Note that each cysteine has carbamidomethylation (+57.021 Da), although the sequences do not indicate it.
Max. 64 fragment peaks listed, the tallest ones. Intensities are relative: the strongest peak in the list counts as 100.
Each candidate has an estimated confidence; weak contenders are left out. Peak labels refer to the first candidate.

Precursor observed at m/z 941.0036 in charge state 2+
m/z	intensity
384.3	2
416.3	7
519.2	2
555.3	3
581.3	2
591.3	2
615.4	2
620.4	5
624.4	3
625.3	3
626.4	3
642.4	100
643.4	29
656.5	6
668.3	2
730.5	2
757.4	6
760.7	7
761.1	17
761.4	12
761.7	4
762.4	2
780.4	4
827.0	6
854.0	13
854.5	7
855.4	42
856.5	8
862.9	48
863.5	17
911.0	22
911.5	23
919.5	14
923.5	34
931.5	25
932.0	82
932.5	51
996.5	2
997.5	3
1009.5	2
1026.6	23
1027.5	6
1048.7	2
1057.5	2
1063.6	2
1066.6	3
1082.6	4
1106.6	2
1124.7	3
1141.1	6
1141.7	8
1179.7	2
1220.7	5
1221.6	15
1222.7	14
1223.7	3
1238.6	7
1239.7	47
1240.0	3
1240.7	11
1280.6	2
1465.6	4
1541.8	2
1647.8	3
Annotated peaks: 384.3 is b3-NH3, 416.3 is y4, 615.4 is a5, 624.4 is y6-H2O, 626.4 is b5-NH3, 642.4 is y6, 643.4 is b5, 757.4 is y7, 854.0 is b15++, 855.4 is b7, 856.5 is b7 iso1, 932.0 is p-H2O++, 1009.5 is y9-NH3, 1026.6 is y9, 1027.5 is y9 iso1, 1106.6 is b9-H2O, 1124.7 is b9, 1141.7 is y10, 1220.7 is y11-H2O, 1221.6 is b10-H2O or y11-NH3, 1238.6 is y11, 1239.7 is b10, 1465.6 is b12
Sequences that fit: {"MLRLEPDLRDPEAVAR": 0.90}
Calculated monoisotopic mass: 1879.9938 Da; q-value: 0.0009; Protein match: Probable inorganic carbon transporter subunit DabA (dabA, A0A1E7YT73); Position in protein: 600-615; Species: Acidithiobacillus caldus; Measured neutral mass: 1879.993 Da

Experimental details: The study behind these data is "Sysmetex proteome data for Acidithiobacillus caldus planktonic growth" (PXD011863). Sample organism: Acidithiobacillus caldus. Sample details: material: planktonic cells. Protease for the digest: trypsin. Run on LTQ Orbitrap Elite. Fragment m/z values are accurate only to about 0.5.